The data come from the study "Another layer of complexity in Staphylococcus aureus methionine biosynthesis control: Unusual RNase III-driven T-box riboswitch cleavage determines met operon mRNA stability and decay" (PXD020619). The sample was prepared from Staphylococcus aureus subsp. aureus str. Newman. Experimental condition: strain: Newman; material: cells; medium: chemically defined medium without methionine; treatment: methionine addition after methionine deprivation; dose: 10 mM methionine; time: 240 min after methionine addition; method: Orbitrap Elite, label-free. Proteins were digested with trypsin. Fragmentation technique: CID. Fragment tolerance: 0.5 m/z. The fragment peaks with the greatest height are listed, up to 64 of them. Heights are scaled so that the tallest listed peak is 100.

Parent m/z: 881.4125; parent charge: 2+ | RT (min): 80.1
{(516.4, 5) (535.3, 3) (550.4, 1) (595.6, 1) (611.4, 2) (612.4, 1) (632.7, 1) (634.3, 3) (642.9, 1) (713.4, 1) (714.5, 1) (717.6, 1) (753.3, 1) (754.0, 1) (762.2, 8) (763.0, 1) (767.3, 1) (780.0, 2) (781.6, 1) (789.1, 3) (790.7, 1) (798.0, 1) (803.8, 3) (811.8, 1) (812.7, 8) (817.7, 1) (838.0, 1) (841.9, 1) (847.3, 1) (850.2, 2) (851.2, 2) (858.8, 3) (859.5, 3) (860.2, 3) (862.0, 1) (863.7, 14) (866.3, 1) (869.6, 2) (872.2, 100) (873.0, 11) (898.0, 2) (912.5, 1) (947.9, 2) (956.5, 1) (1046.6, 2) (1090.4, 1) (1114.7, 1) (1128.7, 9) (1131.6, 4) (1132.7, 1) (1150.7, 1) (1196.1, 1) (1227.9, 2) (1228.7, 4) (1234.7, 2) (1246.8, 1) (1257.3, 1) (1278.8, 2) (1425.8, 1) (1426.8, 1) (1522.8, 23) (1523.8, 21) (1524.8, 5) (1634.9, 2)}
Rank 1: no confident match
Neutral mass: 1760.810 Da